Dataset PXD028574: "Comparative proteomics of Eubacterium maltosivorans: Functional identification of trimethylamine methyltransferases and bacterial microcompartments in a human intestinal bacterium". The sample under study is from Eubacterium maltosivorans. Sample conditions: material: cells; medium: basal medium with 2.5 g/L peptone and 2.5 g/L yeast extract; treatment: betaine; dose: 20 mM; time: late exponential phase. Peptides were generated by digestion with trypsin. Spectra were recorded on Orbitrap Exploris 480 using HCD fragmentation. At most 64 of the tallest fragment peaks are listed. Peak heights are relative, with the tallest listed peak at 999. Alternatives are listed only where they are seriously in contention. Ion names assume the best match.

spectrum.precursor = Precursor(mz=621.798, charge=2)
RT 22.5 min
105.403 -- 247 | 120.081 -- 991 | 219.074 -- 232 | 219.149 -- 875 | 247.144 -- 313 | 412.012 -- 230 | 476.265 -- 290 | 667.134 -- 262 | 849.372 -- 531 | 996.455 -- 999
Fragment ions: 120.081 -> imm F, 219.149 -> a2, 247.144 -> b2, 476.265 -> y4, 849.372 -> y7, 996.455 -> y8
Candidate peptides: {"VFFDEETVEK": 0.90}
Mods: none; Theoretical neutral mass: 1241.5816 Da; Explained intensity: 80%; Backbone bonds with an ion: 3 of 9; Protein: Trimethylamine methyltransferase (CPZ25_014370, A0A4P9CC87); Residues: 52-61; Species: Eubacterium maltosivorans; Precursor neutral mass: 1241.581 Da; Order not shown by the fragments: V1-F2, D4-E6, T7-K10